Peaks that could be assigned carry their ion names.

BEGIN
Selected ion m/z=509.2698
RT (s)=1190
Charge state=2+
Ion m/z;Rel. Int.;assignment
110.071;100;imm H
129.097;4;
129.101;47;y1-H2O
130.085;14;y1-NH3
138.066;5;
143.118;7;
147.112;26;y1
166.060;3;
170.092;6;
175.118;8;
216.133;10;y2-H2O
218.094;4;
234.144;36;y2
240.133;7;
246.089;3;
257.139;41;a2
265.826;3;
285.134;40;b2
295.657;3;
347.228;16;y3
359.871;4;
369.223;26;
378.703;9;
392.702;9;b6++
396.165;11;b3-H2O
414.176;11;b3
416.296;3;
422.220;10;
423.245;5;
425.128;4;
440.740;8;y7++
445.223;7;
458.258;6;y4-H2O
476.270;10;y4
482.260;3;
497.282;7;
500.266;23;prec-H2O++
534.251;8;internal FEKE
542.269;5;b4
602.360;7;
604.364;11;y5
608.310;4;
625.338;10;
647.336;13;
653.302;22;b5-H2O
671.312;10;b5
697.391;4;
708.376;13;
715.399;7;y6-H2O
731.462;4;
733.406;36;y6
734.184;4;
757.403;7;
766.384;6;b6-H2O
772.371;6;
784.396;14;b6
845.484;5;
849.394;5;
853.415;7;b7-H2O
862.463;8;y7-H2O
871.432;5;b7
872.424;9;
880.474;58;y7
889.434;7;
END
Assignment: HFEKELSK
How sure: 99%
Elemental formula: C46H72N12O14; Theoretical neutral mass: 1016.5291 Da; Mass error: -4.0 ppm; Source protein: Lon protease (lon, A5FG89); Protein positions: 304-311; Neutral mass: 1016.525 Da; Residues the ladder does not order: none
Looks chimeric with: NMM(ox)QQPPR/2 at m/z 509.23, with 175.118 y1; 246.089 b2; 369.223 y3; 497.282 y4; 625.338 y5; 772.371 y6

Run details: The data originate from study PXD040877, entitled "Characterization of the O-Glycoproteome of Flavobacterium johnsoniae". Source organism: Flavobacterium johnsoniae UW101. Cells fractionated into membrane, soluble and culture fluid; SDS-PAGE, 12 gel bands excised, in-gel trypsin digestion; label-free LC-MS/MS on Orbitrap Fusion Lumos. Proteolytic enzyme: trypsin. Spectra from Orbitrap Fusion Lumos.